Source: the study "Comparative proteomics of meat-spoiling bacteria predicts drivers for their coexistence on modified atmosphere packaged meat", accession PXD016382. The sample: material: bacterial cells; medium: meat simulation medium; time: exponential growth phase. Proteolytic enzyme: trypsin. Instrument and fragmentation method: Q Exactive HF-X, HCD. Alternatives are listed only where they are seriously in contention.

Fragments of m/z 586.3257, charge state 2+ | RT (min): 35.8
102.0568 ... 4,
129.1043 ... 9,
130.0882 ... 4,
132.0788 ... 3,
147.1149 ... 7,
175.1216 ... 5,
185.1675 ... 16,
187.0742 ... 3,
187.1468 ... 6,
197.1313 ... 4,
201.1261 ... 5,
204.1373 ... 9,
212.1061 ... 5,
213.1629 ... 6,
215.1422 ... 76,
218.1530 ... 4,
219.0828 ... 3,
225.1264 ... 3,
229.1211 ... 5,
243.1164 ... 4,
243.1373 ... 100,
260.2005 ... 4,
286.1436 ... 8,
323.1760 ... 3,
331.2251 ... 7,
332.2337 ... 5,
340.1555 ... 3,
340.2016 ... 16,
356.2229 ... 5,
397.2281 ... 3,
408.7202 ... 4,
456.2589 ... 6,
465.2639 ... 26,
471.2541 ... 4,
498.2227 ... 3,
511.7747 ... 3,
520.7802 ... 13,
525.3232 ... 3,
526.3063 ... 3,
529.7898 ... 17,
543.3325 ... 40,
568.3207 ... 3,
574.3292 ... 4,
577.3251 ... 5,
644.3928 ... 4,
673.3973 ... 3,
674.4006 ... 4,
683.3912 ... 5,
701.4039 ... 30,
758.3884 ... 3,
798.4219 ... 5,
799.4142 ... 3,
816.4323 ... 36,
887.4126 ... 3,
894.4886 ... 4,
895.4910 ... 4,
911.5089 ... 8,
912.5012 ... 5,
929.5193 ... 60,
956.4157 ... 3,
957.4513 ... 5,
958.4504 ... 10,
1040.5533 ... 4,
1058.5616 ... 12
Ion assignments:
E immonium	102.0568
y(1)-H2O	129.1043
y(1)-NH3	130.0882
y(1)	147.1149
internal-LD-CO	201.1261
y(2)	204.1373
internal-PN	212.1061
a(2)	215.1422
b(2)-H2O	225.1264
internal-LD	229.1211
b(2)	243.1373
internal-LDG	286.1436
y(3)	332.2337
internal-PNK	340.2016
b(3)	356.2229
internal-PNKG	397.2281
y(8)²⁺	408.7202
y(9)-H2O²⁺	456.2589
y(9)²⁺	465.2639
b(4)	471.2541
y(10)-H2O²⁺	520.7802
y(5)-NH3	526.3063
y(10)²⁺	529.7898
y(5)	543.3325
precursor-H2O²⁺	577.3251
y(7)-H2O	683.3912
y(7)	701.4039
y(8)-H2O	798.4219
y(8)	816.4323
y(9)-H2O	911.5089
y(9)	929.5193
y(10)-H2O	1040.5533
y(10)	1058.5616
Best candidate: IELDGTPNKGK
Est. probability: 0.99
Mods: none
Formula: C50H86N14O18
Monoisotopic mass: 1170.6245 Da
Bonds covered: 8 of 10
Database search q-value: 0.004
Order not shown by the fragments: G5-T6, P7-N8